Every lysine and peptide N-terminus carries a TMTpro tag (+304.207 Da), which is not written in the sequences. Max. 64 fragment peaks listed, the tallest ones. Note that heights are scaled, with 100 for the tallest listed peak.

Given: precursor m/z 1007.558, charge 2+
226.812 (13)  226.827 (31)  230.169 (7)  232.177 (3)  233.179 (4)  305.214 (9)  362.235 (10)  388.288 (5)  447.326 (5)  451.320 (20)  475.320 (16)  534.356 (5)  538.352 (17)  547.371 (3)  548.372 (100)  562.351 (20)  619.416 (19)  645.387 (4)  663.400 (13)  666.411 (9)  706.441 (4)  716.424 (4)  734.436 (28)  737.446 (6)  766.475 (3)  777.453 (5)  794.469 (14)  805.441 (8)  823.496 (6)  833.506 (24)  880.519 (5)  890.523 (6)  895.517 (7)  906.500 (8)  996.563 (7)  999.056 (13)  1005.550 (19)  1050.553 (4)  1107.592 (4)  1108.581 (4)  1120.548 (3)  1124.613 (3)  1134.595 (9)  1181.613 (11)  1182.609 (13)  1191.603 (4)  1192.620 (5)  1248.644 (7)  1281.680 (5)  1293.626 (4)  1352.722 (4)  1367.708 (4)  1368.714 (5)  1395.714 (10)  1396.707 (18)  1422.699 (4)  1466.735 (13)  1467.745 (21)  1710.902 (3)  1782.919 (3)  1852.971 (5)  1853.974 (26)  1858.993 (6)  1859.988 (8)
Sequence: GLSTAVGDEGGFAPK (prob. 99%)
Calculated mass: 2013.1028 Da
Intensity explained: 63%
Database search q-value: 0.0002
Source protein: Enolase (eno, Q6MPQ2)
Protein positions: 197-211
Observed mass: 2013.101 Da
Order not shown by the fragments: none
Fragment ions: 305.214 tag ion, 362.235 b1, 447.326 a2, 451.320 y1, 475.320 b2, 534.356 a3, 548.372 y2, 562.351 b3, 619.416 y3, 645.387 b4-H2O, 663.400 b4, 706.441 a5, 716.424 b5-H2O, 734.436 b5, 766.475 y4, 823.496 y5, 833.506 b6, 880.519 y6, 890.523 b7, 999.056 prec-NH3++, 1005.550 b8, 1134.595 b9, 1181.613 y9, 1182.609 y9 13C, 1191.603 b10, 1248.644 b11, 1367.708 a12, 1368.714 a12 13C, 1395.714 b12, 1466.735 b13, 1467.745 b13 13C

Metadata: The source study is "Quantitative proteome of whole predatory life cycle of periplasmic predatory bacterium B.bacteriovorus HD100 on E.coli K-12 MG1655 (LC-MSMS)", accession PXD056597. Sample origin: Bdellovibrio bacteriovorus HD100. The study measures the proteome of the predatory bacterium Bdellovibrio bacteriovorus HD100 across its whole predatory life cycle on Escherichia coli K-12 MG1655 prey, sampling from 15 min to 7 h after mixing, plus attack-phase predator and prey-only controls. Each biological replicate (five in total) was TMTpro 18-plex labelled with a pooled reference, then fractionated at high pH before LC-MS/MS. Sample details: strain: HD100 and K-12 MG1655; material: cell pellet; genotype: wild type; medium: Ca/HEPES buffer. Protease for the digest: trypsin. Spectra were acquired on Orbitrap Fusion Lumos.